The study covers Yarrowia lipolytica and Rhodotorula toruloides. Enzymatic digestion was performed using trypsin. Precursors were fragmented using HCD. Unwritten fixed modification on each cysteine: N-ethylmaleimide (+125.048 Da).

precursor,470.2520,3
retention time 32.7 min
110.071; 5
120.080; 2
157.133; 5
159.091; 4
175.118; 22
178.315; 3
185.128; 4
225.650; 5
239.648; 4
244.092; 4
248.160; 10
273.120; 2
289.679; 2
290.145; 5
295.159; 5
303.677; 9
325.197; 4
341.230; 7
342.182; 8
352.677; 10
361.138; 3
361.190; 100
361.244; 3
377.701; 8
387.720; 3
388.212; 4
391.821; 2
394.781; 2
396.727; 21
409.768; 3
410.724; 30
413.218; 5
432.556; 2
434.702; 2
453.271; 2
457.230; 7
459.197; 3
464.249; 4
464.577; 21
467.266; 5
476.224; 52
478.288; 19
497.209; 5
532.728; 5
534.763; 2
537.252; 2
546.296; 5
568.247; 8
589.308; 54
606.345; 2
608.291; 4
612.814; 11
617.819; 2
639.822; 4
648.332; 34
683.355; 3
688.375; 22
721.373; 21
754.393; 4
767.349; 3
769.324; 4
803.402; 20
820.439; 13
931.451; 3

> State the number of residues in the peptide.
It contains 11 residues.

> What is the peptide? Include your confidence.
1. LARHQDVIWDR	secure

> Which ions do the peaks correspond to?
110.071,imm. H
157.133,a(2)
159.091,imm. W
175.118,y(1)
185.128,b(2)
239.648,b(4)^2
244.092,internal QD
273.120,y(2)-NH3
290.145,y(2)
295.159,y(4)^2
303.677,b(5)^2
341.230,b(3)
352.677,b(6)-NH3^2
361.190,b(6)^2
410.724,b(7)^2
432.556,y(10)^3
457.230,y(7)-H2O^2
459.197,y(3)-NH3
464.249,p-H2O^3
464.577,p-NH3^3
467.266,b(8)^2
476.224,y(3)
478.288,b(4)
534.763,y(8)^2
537.252,internal RHQD
589.308,y(4)
606.345,b(5)
612.814,y(9)^2
617.819,b(10)^2
639.822,y(10)-NH3^2
648.332,y(10)^2
688.375,y(5)
721.373,b(6)
803.402,y(6)
820.439,b(7)